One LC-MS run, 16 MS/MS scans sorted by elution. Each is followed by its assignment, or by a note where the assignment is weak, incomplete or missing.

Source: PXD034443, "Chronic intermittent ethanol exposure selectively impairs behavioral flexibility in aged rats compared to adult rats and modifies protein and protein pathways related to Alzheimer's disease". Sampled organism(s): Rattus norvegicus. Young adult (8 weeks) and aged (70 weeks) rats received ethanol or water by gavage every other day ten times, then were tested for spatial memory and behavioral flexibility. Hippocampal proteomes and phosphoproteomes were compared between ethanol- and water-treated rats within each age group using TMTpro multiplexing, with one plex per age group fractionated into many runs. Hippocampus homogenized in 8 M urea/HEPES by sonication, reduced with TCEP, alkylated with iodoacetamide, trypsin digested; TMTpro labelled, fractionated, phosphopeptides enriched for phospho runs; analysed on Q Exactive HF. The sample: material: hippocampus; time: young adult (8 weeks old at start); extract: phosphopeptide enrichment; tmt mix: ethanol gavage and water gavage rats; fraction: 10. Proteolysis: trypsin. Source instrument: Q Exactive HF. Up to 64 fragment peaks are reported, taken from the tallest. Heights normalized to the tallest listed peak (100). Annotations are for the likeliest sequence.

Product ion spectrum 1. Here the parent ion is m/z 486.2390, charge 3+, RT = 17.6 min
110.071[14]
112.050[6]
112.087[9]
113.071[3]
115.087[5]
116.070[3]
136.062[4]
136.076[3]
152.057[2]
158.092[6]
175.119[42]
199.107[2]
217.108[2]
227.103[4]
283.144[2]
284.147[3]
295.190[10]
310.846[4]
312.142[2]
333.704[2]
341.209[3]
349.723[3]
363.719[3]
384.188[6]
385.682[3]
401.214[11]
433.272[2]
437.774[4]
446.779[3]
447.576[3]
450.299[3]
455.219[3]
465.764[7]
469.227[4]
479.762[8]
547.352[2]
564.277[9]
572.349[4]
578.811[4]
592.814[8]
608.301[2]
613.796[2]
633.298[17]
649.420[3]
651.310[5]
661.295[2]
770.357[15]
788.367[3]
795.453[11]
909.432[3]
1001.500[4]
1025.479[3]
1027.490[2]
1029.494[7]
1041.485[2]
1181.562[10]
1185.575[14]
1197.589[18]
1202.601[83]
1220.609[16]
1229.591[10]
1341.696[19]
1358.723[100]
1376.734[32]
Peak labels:
175.119,y(1) +R
401.214,y(3) +PE
564.277,y(4) +Y
433.272,b(1) +(tmtpro)-Q
295.190,b(2)^2 +R
363.719,b(3)^2 +H
158.092,y(1)-NH3
384.188,y(3)-NH3
633.298,y(5)-H3PO4
770.357,y(6)-H3PO4
385.682,y(6)-H3PO4^2
572.349,b(2)-NH3
795.453,b(4)-H3PO4
479.762,b(5)-H3PO4^2
592.814,b(7)-H3PO4^2
110.071,H immonium
112.087,R-NH3 immonium
136.076,Y immonium
Peptide: (tmtpro)-QRHS(ph)YPER (0.99)

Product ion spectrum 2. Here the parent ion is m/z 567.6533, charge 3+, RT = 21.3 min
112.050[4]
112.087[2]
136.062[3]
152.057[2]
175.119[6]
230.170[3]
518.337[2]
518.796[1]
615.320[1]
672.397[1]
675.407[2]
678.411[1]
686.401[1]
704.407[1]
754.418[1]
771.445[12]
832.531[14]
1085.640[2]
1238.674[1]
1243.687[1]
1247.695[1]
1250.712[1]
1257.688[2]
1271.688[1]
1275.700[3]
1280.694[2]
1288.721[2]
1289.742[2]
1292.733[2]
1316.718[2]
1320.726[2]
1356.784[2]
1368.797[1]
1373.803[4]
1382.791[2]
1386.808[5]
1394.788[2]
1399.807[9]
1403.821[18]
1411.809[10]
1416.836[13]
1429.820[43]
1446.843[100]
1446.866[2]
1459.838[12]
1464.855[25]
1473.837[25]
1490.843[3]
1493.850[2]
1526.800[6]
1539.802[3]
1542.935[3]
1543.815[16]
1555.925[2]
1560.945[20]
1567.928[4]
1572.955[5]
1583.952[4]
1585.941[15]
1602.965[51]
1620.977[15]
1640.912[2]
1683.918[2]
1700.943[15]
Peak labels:
175.119,y(1) +R
832.531,y(4) +PQK(tmtpro)
518.337,b(2) +(tmtpro)-GR
1085.640,y(7)-H3PO4
771.445,b(5)-H3PO4
1700.943,precursor
112.087,R-NH3 immonium
Peptide: (tmtpro)-GRPSS(ph)PQK(tmtpro)R (0.70); else (tmtpro)-GRPS(ph)SPQK(tmtpro)R (0.20)
Too few site-determining ions to place the modification firmly.

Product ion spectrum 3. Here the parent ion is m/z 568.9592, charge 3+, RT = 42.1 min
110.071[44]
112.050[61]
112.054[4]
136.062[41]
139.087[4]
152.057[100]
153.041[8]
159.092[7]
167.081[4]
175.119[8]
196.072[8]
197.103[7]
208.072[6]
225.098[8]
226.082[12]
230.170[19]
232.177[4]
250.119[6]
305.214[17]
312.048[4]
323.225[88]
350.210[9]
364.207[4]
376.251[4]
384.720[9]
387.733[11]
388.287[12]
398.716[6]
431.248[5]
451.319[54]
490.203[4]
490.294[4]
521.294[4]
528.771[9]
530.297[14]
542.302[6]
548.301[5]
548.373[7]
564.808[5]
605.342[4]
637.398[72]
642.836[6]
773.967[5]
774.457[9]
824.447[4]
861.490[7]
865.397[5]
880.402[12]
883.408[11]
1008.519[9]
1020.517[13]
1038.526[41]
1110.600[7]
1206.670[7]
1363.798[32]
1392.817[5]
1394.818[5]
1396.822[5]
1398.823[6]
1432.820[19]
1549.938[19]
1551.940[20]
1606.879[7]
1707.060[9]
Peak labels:
451.319,y(1) +K(tmtpro)
637.398,y(2) +W
774.457,y(3) +H
387.733,y(3)^2
861.490,y(4) +S
431.248,y(4)^2
530.297,y(6)^2 +PT
521.294,y(6)-H2O^2
564.808,y(7)-H3PO4^2
548.301,b(3)-H3PO4
110.071,H immonium
159.092,W immonium
305.214,cleaved tag
Peptide: (tmtpro)-SSS(ph)PTSHWK(tmtpro) (0.90)

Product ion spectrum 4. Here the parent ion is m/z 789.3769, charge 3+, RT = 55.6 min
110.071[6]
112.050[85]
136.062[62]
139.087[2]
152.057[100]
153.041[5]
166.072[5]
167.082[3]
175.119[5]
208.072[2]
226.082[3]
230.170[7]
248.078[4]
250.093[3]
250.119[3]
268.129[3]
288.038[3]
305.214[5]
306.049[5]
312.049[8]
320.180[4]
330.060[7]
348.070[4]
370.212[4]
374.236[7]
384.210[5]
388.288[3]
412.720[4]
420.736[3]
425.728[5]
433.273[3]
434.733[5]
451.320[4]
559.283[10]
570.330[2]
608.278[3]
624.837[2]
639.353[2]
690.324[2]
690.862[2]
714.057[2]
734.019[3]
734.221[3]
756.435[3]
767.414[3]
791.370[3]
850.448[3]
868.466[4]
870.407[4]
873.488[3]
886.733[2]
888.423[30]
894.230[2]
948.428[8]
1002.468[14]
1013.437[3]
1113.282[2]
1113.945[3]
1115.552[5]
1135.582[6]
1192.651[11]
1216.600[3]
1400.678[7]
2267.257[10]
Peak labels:
175.119,y(1) +R
559.283,y(5)
690.324,y(6) +M
791.370,y(7) +T
888.423,y(8) +P
1002.468,y(9) +N
1115.552,y(10) +L
1216.600,y(11) +T
1400.678,y(13) +PS
433.273,b(1) +(tmtpro)-Q
570.330,b(2) +H
870.407,y(8)-H2O
639.353,b(3)-H3PO4
320.180,b(3)-H3PO4^2
767.414,b(4)-H3PO4
384.210,b(4)-H3PO4^2
868.466,b(5)-H3PO4
948.428,b(5)-H2O
434.733,b(5)-H3PO4^2
690.862,b(10)-H3PO4^2
110.071,H immonium
305.214,cleaved tag
Peptide: (tmtpro)-QHS(ph)QTPSTLNPTMPASER (0.99)

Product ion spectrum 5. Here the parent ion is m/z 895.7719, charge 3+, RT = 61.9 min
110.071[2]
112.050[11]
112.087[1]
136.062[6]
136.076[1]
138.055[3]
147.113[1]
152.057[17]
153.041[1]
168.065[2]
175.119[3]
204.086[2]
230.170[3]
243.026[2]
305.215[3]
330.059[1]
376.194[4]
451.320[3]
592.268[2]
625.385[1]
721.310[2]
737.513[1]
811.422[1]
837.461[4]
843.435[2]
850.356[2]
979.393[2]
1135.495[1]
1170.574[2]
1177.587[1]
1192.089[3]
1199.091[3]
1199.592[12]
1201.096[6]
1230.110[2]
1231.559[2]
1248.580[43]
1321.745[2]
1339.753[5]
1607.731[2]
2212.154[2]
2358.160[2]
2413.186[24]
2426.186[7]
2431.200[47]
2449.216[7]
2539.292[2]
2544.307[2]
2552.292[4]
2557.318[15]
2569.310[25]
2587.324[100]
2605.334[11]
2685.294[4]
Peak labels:
175.119,y(1) +R
376.194,y(4) +GGS
592.268,y(6) +SE
721.310,y(7) +E
850.356,y(8) +E
979.393,y(9) +E
1135.495,y(10) +R
1248.580,y(11) +I
1607.731,y(14) +LMD
737.513,b(1) +(tmtpro)-K(tmtpro)
1231.559,y(11)-NH3
1339.753,b(7)-H3PO4
2212.154,b(14)-H3PO4
2685.294,precursor
112.087,R-NH3 immonium
305.215,cleaved tag
Peptide: (tmtpro)-K(tmtpro)S(ph)SSLMDIREEESEGGSR (0.40); else (tmtpro)-K(tmtpro)SS(ph)SLMDIREEESEGGSR (0.30); else (tmtpro)-K(tmtpro)SSS(ph)LMDIREEESEGGSR (0.30)
Too few site-determining ions to place the modification firmly.

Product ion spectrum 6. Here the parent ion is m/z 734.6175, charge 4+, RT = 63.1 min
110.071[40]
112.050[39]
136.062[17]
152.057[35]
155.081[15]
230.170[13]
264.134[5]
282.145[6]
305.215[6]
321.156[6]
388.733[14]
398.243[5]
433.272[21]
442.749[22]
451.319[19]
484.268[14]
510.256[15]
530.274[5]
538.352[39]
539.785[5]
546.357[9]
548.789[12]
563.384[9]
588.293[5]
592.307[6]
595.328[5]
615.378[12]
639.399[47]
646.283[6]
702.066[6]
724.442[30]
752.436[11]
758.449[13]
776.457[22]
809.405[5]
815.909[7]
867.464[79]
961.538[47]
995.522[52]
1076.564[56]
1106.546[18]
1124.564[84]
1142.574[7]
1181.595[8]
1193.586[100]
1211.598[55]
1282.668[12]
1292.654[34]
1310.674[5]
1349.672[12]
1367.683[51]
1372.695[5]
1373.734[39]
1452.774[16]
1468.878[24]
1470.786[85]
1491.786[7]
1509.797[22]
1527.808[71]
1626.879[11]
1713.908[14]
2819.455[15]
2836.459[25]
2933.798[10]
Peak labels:
451.319,y(1) +K(tmtpro)
538.352,y(2) +S
639.399,y(3) +T
776.457,y(4) +H
388.733,y(4)^2
961.538,y(6) +GQ
1076.564,y(7) +D
595.328,y(8)^2 +L
1373.734,y(10) +PS
1470.786,y(11) +P
1527.808,y(12) +G
1626.879,y(13) +V
1713.908,y(14) +S
433.272,b(1) +(tmtpro)-Q
546.357,b(2) +L
758.449,y(4)-H2O
530.274,y(7)-NH3^2
1452.774,y(11)-H2O
1509.797,y(12)-H2O
615.378,b(3)-H3PO4
752.436,b(4)-H3PO4
867.464,b(5)-H3PO4
995.522,b(6)-H3PO4
1124.564,b(7)-H3PO4
1211.598,b(8)-H3PO4
646.283,b(8)-H2O^2
1310.674,b(9)-H3PO4
1367.683,b(10)-H3PO4
155.081,internal GP
264.134,internal PPS-H2O
282.145,internal PPS
510.256,internal PPSLD
110.071,H immonium
305.215,cleaved tag
Peptide: (tmtpro)-QLS(ph)HDQESVGPPSLDGQHTSK(tmtpro) (0.95)

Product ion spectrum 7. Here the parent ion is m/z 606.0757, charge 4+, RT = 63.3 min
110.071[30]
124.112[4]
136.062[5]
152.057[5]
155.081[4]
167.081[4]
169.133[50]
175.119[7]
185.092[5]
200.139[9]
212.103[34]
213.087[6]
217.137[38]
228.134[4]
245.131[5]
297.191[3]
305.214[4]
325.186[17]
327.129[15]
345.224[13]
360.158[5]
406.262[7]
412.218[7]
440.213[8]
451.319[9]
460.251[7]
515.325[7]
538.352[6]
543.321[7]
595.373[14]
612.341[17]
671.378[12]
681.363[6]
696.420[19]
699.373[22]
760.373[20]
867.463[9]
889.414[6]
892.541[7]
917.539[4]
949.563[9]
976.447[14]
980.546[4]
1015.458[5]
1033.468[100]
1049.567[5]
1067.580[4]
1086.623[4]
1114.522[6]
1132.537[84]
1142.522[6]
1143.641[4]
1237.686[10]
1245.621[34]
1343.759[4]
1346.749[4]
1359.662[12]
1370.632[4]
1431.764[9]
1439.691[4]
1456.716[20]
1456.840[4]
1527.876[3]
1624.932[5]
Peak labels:
451.319,y(1) +K(tmtpro)
538.352,y(2) +S
595.373,y(3) +G
696.420,y(4) +T
892.541,y(6) +PV
949.563,y(7) +G
1086.623,y(8) +H
1143.641,y(9) +G
1343.759,y(11) +SL
1456.840,y(12) +L
1527.876,y(13) +A
1624.932,y(14) +P
406.262,b(1) +(tmtpro)-T
543.321,b(2) +H
612.341,b(3)-H3PO4
699.373,b(4)-H3PO4
867.463,b(6)-H3PO4
980.546,b(7)-H3PO4
1067.580,b(8)-H3PO4
1237.686,b(10)-H3PO4
1431.764,b(12)-H3PO4
515.325,a(2)
110.071,H immonium
305.214,cleaved tag
Peptide: (tmtpro)-THS(ph)SPALSLGHGPVTGSK(tmtpro) (0.55); else (tmtpro)-THSS(ph)PALSLGHGPVTGSK(tmtpro) (0.45)
Too few site-determining ions to place the modification firmly.

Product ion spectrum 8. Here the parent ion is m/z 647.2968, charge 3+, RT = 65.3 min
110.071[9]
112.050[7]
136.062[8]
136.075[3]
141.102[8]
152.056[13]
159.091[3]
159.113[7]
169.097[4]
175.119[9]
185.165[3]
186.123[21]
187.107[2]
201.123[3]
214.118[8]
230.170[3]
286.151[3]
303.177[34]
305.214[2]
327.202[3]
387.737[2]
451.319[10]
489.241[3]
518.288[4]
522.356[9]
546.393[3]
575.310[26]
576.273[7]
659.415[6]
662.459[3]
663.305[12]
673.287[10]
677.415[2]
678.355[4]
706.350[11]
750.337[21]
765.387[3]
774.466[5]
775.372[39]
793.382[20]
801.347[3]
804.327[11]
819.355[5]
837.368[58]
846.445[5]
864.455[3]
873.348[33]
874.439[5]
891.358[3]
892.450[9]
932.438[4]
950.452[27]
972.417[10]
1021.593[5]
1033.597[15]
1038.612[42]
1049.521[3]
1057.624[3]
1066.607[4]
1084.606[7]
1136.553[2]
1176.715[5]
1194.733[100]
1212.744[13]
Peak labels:
175.119,y(1) +R
303.177,y(2) +Q
489.241,y(4) +AD
576.273,y(5) +S
663.305,y(6) +S
750.337,y(7) +S
837.368,y(8) +S
950.452,y(9) +I
1049.521,y(10) +V
1136.553,y(11) +S
673.287,b(4)
804.327,b(5) +M
891.358,b(6) +S
286.151,y(2)-NH3
819.355,y(8)-H2O
932.438,y(9)-H2O
518.288,b(3)-H3PO4
575.310,b(4)-H3PO4
706.350,b(5)-H3PO4
793.382,b(6)-H3PO4
873.348,b(6)-H2O
892.450,b(7)-H3PO4
972.417,b(7)-H2O
159.113,internal SV-CO
169.097,internal SV-H2O
187.107,internal SV
201.123,internal IS
305.214,cleaved tag
Peptide: (tmtpro)-SGS(ph)GMSVISSSSADQR (0.65); else (tmtpro)-S(ph)GSGMSVISSSSADQR (0.35)
Too few site-determining ions to place the modification firmly.

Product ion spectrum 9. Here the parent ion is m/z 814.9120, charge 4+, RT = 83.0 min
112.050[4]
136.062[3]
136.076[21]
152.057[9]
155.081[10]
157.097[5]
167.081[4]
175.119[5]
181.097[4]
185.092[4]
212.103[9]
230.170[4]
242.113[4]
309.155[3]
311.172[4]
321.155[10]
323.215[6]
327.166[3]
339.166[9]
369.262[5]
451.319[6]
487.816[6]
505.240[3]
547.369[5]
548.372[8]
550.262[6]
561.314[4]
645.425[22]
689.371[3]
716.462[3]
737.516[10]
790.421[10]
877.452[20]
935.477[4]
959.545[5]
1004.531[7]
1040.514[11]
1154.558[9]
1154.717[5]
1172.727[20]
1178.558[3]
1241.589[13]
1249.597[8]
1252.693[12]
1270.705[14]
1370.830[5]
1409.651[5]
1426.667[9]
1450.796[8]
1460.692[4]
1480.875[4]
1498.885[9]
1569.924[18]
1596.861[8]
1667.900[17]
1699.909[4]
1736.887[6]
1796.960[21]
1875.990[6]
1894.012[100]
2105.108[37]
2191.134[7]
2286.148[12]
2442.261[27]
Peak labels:
175.119,y(1) +R
561.314,y(4) +TWV
689.371,y(5) +Q
790.421,y(6) +T
877.452,y(7) +S
1040.514,y(8) +Y
1154.558,y(9) +N
1241.589,y(10) +S
1426.667,y(12) +GQ
737.516,b(1) +(tmtpro)-K(tmtpro)
369.262,b(1)^2
1270.705,b(6)
1596.861,b(9) +PTQ
1667.900,b(10) +A
1409.651,y(12)-NH3
487.816,b(4)-H3PO4^2
1172.727,b(6)-H3PO4
1252.693,b(6)-H2O
1370.830,b(8)-H3PO4
1450.796,b(8)-H2O
1498.885,b(9)-H3PO4
1569.924,b(10)-H3PO4
959.545,b(13)-H3PO4^2
309.155,internal PTQ-H2O
327.166,internal PTQ
136.076,Y immonium
Peptide: (tmtpro)-K(tmtpro)PS(ph)APTPTQAYGQSNYSTQTWVR (0.98)

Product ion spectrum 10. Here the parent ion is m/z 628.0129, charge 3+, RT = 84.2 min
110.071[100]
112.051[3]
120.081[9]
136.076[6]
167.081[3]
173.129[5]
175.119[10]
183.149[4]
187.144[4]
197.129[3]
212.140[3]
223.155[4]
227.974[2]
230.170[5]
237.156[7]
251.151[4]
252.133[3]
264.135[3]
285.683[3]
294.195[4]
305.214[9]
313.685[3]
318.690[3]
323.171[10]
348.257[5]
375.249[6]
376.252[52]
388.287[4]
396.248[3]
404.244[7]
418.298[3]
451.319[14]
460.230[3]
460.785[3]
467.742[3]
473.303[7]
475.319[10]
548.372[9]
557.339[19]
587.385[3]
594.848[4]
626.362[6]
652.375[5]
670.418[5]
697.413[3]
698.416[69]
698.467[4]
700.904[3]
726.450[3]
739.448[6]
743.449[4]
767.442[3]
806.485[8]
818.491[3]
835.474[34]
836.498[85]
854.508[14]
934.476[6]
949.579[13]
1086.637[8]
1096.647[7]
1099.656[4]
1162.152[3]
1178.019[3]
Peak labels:
175.119,y(1) +R
557.339,y(5)
934.476,y(8) +PLS(ph)
467.742,y(8)^2
376.252,b(1) +(tmtpro)-A
473.303,b(2) +P
698.416,b(4) +PQ
835.474,b(5) +H
626.362,y(6)-H3PO4
313.685,y(6)-H3PO4^2
739.448,y(7)-H3PO4
836.498,y(8)-H3PO4
949.579,y(9)-H3PO4
1086.637,y(10)-H3PO4
348.257,a(1)
670.418,a(4)
223.155,internal HL-CO
251.151,internal HL
323.171,internal PPQ
460.230,internal PPQH
110.071,H immonium
305.214,cleaved tag
Peptide: (tmtpro)-APPQHLPLS(ph)PALTR (0.99)

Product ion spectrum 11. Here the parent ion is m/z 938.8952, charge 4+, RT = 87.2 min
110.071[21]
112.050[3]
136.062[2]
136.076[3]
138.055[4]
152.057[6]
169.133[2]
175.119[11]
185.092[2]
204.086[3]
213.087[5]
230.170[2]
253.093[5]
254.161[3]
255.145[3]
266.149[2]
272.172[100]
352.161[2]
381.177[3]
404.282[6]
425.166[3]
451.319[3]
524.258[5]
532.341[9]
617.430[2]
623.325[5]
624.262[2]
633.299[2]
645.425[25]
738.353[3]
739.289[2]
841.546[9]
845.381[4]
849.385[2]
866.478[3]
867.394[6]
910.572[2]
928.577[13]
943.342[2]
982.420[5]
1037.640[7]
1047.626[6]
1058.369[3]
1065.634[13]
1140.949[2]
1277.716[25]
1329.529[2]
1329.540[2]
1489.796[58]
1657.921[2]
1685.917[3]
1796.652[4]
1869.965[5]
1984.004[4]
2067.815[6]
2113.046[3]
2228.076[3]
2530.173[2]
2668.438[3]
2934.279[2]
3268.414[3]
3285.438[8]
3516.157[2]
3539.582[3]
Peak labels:
175.119,y(1) +R
272.172,y(2) +P
524.258,y(4) +HD
623.325,y(5) +V
738.353,y(6) +D
867.394,y(7) +E
982.420,y(8) +D
404.282,b(1) +(tmtpro)-V
532.341,b(2) +Q
645.425,b(3) +I
841.546,b(5) +PV
928.577,b(6) +S
1065.634,b(7) +H
1277.716,b(9) +PD
1489.796,b(11) +PD
1685.917,b(13) +PV
254.161,y(2)-H2O
255.145,y(2)-NH3
849.385,y(7)-H2O
1329.529,y(11)-H3PO4
910.572,b(6)-H2O
1047.626,b(7)-H2O
1869.965,b(15)-H3PO4
1984.004,b(16)-H3PO4
2113.046,b(17)-H3PO4
2228.076,b(18)-H3PO4
3268.414,b(26)-H3PO4
617.430,a(3)
1037.640,a(7)
1657.921,a(13)
185.092,internal PD-CO
213.087,internal PD
253.093,internal HD
352.161,internal DVH
425.166,internal PDPD
633.299,internal PVSHPD
110.071,H immonium
136.076,Y immonium
Peptide: (tmtpro)-VQIPVSHPDPDPVS(ph)DNEDDS(ph)YDEDVHDPR (0.95)

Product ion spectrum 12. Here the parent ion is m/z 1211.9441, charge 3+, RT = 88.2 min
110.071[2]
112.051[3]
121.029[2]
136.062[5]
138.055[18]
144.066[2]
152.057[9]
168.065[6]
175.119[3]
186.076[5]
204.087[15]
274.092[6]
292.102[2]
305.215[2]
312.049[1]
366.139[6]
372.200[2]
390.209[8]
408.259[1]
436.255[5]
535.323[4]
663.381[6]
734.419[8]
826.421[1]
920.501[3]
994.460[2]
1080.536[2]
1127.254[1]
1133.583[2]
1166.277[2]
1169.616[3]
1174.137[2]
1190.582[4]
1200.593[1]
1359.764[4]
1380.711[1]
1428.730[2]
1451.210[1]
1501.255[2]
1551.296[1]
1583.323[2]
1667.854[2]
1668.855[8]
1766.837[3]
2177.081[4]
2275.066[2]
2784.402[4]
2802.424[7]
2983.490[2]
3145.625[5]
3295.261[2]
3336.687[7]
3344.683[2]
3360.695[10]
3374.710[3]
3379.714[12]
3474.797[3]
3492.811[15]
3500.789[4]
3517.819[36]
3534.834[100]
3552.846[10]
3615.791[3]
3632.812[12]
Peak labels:
175.119,y(1) +R
390.209,y(3) +QS
994.460,y(9)
1190.582,y(11) +PV
1766.837,y(15)
2275.066,y(20)
436.255,b(1) +(tmtpro)-M
535.323,b(2) +V
663.381,b(3) +Q
734.419,b(4) +A
1359.764,b(10)
372.200,y(3)-H2O
1668.855,y(15)-H3PO4
2177.081,y(20)-H3PO4
2802.424,y(26)-H3PO4
1501.255,y(28)-H3PO4^2
408.259,a(1)
305.215,cleaved tag
Peptide: (tmtpro)-MVQAPSQSLLPPAQDRPRS(ph)PVPSAFSDQSR (0.90)

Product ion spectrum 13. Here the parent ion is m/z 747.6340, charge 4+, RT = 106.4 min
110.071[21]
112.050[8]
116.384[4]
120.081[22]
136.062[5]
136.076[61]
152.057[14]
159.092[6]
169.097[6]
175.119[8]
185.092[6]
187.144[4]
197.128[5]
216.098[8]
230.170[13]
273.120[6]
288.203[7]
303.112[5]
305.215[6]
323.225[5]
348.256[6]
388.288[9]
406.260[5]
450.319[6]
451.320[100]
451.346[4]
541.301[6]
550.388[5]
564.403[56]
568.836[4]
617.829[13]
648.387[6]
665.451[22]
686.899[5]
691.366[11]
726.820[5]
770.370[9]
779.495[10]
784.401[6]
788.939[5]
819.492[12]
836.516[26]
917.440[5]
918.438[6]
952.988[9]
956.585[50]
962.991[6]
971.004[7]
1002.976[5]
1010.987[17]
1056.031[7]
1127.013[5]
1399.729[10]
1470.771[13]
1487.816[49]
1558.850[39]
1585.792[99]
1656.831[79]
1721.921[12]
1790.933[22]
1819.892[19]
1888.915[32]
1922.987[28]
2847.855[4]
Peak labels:
451.320,y(1) +K(tmtpro)
564.403,y(2) +L
665.451,y(3) +T
779.495,y(4) +N
836.516,y(5) +G
541.301,y(7)^2 +NM
1399.729,b(9)
1470.771,b(10) +A
1585.792,b(11) +D
1656.831,b(12) +A
1819.892,b(13) +Y
1010.987,b(15)^2 +SN
819.492,y(5)-NH3
956.585,b(6)-H3PO4
617.829,b(8)-H2O^2
691.366,b(9)-H2O^2
686.899,b(10)-H3PO4^2
1487.816,b(11)-H3PO4
784.401,b(11)-H2O^2
1558.850,b(12)-H3PO4
1721.921,b(13)-H3PO4
1888.915,b(14)-H2O
1922.987,b(15)-H3PO4
1056.031,b(17)-H3PO4^2
406.260,a(1)
216.098,internal NT
273.120,internal GNT
303.112,internal NMG
120.081,F immonium
136.076,Y immonium
305.215,cleaved tag
Peptide: (tmtpro)-EAIRIS(ph)PTFADAYSNMGNTLK(tmtpro) (0.95)

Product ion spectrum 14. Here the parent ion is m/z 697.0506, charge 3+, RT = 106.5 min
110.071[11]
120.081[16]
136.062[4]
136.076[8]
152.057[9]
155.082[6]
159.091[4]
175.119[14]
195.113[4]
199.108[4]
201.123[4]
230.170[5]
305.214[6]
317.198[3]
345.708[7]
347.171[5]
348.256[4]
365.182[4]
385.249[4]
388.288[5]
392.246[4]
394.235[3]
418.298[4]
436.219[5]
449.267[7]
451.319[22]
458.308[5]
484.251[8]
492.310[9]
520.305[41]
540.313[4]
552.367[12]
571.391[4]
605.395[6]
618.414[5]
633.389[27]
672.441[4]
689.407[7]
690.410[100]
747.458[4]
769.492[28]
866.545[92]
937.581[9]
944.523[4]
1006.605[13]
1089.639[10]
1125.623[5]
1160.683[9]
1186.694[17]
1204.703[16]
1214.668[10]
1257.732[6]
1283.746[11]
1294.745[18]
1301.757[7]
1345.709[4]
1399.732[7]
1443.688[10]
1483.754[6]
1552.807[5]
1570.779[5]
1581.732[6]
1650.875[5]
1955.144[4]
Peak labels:
175.119,y(1) +R
458.308,y(4) +ALV
571.391,y(5) +L
672.441,y(6) +T
769.492,y(7) +P
385.249,y(7)^2
866.545,y(8) +P
937.581,y(9) +A
1399.732,y(13)
392.246,b(1) +(tmtpro)-S
449.267,b(2) +G
520.305,b(3) +A
633.389,b(4) +L
690.410,b(5) +G
1006.605,y(10)-H3PO4
1204.703,y(12)-H3PO4
1301.757,y(13)-H3PO4
1552.807,y(15)-NH3
1125.623,b(10)-H3PO4
492.310,a(3)
605.395,a(4)
155.082,internal GP
195.113,internal PP
199.108,internal PT
305.214,cleaved tag
Peptide: (tmtpro)-SGALGPPTS(ph)APPTLALVR (0.95)

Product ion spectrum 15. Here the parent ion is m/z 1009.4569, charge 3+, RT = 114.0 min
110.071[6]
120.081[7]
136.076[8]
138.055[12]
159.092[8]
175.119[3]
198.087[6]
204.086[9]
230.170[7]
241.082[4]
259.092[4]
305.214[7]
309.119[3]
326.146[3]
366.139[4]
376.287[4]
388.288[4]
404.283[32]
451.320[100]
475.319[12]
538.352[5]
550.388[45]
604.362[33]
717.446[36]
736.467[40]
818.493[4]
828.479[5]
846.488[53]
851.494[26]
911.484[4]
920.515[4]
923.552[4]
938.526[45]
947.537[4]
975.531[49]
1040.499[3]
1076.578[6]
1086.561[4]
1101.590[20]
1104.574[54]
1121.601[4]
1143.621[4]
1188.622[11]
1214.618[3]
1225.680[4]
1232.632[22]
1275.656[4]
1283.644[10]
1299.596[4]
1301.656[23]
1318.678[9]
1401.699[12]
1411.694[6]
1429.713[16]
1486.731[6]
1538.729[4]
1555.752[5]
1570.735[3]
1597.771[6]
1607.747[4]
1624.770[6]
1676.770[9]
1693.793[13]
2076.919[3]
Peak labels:
451.320,y(1) +K(tmtpro)
550.388,y(2) +V
736.467,y(3) +W
851.494,y(4) +D
938.526,y(5) +S
1101.590,y(6) +Y
1188.622,y(7) +S
1275.656,y(8) +S
404.283,b(1) +(tmtpro)-V
475.319,b(2) +A
604.362,b(3) +E
717.446,b(4) +L
846.488,b(5) +E
975.531,b(6) +E
1104.574,b(7) +E
1232.632,b(8) +Q
920.515,y(5)-H2O
1401.699,y(10)-H3PO4
828.479,b(5)-H2O
1086.561,b(7)-H2O
1214.618,b(8)-H2O
1301.656,b(9)-H3PO4
1429.713,b(10)-H3PO4
1486.731,b(11)-H3PO4
376.287,a(1)
818.493,a(5)
947.537,a(6)
1076.578,a(7)
241.082,internal EE-H2O
259.092,internal EE
136.076,Y immonium
159.092,W immonium
305.214,cleaved tag
Peptide: (tmtpro)-VAELEEEQS(ph)QGS(ph)SSYSDWVK(tmtpro) (0.90); else (tmtpro)-VAELEEEQS(ph)QGSS(ph)SYSDWVK(tmtpro) (0.10)
Too few site-determining ions to place the modification firmly.

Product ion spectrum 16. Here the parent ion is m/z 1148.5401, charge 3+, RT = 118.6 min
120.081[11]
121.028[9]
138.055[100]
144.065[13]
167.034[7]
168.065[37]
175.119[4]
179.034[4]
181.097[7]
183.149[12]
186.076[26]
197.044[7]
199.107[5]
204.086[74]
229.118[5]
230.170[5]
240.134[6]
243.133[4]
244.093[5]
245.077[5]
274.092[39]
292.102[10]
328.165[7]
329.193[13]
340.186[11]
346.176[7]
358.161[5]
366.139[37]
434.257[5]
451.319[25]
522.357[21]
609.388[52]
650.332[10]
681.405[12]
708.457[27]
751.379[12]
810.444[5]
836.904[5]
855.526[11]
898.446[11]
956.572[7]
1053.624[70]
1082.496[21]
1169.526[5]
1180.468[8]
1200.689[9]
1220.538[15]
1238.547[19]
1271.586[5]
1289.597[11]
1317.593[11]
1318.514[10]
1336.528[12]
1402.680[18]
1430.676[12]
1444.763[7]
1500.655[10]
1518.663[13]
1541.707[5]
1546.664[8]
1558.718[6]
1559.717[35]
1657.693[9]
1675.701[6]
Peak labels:
451.319,y(1) +K(tmtpro)
522.357,y(2) +A
609.388,y(3) +S
708.457,y(4) +V
855.526,y(5) +F
956.572,y(6) +T
1053.624,y(7) +P
1200.689,y(8) +F
1444.763,y(10) +DE
434.257,b(1) +(tmtpro)-E
650.332,b(3) +SE
751.379,b(4) +T
898.446,b(5) +F
1180.468,b(7) +S(ph)D
1082.496,b(7)-H3PO4
1169.526,b(8)-H3PO4
1336.528,b(9)-H3PO4
1546.664,b(11)-H3PO4
1675.701,b(12)-H3PO4
328.165,internal FPT-H2O
340.186,internal PIE
346.176,internal FPT
358.161,internal IDE
120.081,F immonium
Peptide: (tmtpro)-ESETFS(ph)DSS(ph)PIEIIDEFPTFVSAK(tmtpro) (0.95)